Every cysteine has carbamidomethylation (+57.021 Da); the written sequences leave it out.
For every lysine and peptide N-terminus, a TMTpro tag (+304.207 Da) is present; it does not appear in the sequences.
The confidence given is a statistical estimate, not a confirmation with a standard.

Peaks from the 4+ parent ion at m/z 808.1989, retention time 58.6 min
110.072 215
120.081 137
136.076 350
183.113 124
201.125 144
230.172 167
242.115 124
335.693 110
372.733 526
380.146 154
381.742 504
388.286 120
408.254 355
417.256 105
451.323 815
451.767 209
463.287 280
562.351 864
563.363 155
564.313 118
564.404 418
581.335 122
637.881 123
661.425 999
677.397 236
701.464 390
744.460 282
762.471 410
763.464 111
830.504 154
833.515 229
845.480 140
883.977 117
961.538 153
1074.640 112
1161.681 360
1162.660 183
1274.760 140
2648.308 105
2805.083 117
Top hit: ASVVTASSGSALQYDTLISLMEHLK - very strong, 99%
Elemental formula: C130[13C]14H239N31[15N]4O45S | Theoretical neutral mass: 3228.7561 Da | Bonds covered: 14 of 24 | Protein match: E3 ubiquitin-protein ligase UBR4 (Ubr4, A2AN08) | Measured neutral mass: 3228.766 Da | Stretches of unproven order: A1-S2, S7-Q13, Y14-L17
Peak assignments: 451.323 [y1]; 564.404 [y2]; 701.464 [y3]; 830.504 [y4]; 961.538 [y5]; 1074.640 [y6]; 1161.681 [y7]; 581.335 [y7++]; 1274.760 [y8]; 637.881 [y8++]; 883.977 [y12++]; 463.287 [b2]; 562.351 [b3]; 661.425 [b4]; 762.471 [b5]; 833.515 [b6]; 744.460 [b5-H2O]; 2648.308 [b23-H2O]; 183.113 [int(VT-H2O)]; 201.125 [int(VT)]; 380.146 [int(YDT)]; 110.072 [imm(H)]; 136.076 [imm(Y)]

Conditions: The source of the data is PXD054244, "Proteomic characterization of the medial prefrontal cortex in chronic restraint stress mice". Taxon: Mus musculus. Recorded for this sample: material: medial prefrontal cortex. Protein digestion was performed with trypsin. Data acquired on Orbitrap Fusion Lumos.